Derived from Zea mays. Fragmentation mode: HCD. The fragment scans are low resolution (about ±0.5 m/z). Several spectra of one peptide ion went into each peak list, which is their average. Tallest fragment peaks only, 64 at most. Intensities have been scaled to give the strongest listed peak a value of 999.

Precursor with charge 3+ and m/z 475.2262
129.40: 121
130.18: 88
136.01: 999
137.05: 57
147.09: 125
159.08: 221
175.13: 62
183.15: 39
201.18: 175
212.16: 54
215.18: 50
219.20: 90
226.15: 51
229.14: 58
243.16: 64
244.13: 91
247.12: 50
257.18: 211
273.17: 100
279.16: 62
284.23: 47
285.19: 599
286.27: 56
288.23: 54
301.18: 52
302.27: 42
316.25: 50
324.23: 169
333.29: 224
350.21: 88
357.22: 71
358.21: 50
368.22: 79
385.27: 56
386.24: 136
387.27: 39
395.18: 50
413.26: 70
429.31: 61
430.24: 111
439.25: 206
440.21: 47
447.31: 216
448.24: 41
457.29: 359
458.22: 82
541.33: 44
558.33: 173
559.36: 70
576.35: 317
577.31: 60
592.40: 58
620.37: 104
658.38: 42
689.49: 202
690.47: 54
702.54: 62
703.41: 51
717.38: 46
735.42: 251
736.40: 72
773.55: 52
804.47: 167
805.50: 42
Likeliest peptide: HFTAYDLENWK [0.99]
Mods: none
Backbone bonds with an ion: 9 of 10
Stretches of unproven order: H1-F2
Fragment ions: 136.01 (immonium Y), 147.09 (y1), 159.08 (immonium W), 229.14 (b4(2+)), 257.18 (a2), 285.19 (b2), 316.25 (y2-NH3), 333.29 (y2), 386.24 (b3), 387.27 (b3 iso1), 430.24 (y3-NH3), 439.25 (b4-H2O), 440.21 (b4-H2O iso1), 447.31 (y3), 448.24 (y3 iso1), 457.29 (b4), 458.22 (b4 iso1), 558.33 (y4-H2O), 576.35 (y4), 577.31 (y4 iso1), 620.37 (b5), 689.49 (y5), 690.47 (y5 iso1), 717.38 (b6-H2O), 735.42 (b6), 736.40 (b6 iso1), 804.47 (y6), 805.50 (y6 iso1)